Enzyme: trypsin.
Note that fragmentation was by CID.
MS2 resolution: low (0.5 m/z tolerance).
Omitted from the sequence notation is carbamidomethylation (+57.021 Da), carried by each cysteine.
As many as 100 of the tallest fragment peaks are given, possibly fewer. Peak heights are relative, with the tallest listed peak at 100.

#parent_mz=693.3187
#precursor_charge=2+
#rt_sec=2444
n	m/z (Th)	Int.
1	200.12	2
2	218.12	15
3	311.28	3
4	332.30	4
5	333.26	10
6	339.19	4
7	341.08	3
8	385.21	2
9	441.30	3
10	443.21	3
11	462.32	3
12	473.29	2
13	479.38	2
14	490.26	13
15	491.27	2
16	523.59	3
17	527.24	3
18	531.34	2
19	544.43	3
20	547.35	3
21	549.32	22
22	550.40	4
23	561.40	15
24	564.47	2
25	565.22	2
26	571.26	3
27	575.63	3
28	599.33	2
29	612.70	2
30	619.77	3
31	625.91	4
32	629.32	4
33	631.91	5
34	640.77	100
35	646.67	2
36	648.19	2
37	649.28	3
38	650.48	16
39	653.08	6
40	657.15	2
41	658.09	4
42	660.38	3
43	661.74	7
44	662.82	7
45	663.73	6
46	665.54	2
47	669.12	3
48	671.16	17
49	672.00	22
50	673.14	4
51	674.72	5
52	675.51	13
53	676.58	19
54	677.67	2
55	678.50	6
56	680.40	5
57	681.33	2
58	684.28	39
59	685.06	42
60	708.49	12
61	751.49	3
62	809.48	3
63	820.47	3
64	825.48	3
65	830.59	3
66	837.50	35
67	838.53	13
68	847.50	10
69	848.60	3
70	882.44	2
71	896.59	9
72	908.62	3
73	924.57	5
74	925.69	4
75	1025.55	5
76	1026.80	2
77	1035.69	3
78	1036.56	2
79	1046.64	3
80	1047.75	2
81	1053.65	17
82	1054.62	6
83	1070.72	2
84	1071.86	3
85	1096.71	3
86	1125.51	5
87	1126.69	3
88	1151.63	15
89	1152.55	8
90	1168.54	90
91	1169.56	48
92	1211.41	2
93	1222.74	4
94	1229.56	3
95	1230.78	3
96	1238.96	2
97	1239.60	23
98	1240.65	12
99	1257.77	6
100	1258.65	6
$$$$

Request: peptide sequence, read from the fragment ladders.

The neutral mass is 1384.623 Da for the 2+ precursor at m/z 693.3187.

y-ion ladder, read starting at the C-terminus, from H2O plus a proton (19.018):
y2 218.12: +199.10 = possibly A + K/Q (order not shown)
y ion 549.32: +331.20 = a stretch that the mass alone does not identify
y ion 825.48: +276.16 = possibly E + F, or E + M(+15.99), or L/I + Y (order not shown)
y ion 896.59: +71.11 = A
y ion 1229.56: +332.97 = possibly F + W, or M(+15.99) + W (order not shown)
Beyond the last y ion, up to the whole peptide (MH+): 156.07 = R

Take a proton (1.007) as the start and read the b series from the N-terminus:
b ion 490.26: +489.25 = a stretch that the mass alone does not identify
b ion 561.40: +71.14 = A
b ion 708.49: +147.09 = F
b ion 837.50: +129.01 = E
b ion 924.57: +87.07 = S
b ion 1053.65: +129.08 = E
b ion 1168.54: +114.89 = D
b ion 1239.60: +71.06 = A
Difference between MH+ less water and the last b ion: 128.02 = K/Q

Combined: R[332.97]AFESEDA(K/Q). These steps give only the mass of each gap.

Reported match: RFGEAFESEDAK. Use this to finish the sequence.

- FGE: calculated 333.132, observed 332.97
Whole peptide: calculated 1384.626 Da, measured 1384.623.

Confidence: very strong
Fragment ions:
- 218.12: y2
- 333.26: y3 or a3
- 473.29: b4-NH3
- 490.26: b4
- 491.27: b4 13C
- 531.34: y5-H2O
- 544.43: b5-NH3
- 549.32: y5
- 550.40: y5 13C
- 561.40: b5
- 660.38: y6-H2O
- 680.40: a6
- 684.28: precursor-H2O++
- 708.49: b6
- 809.48: a7
- 820.47: b7-NH3
- 825.48: y7
- 837.50: b7
- 838.53: b7 13C
- 896.59: y8
- 924.57: b8
- 925.69: b8 13C
- 1053.65: b9
- 1054.62: b9 13C
- 1151.63: b10-NH3
- 1152.55: b10-NH3 13C
- 1168.54: b10
- 1169.56: b10 13C
- 1229.56: y11
- 1239.60: b11
- 1240.65: b11 13C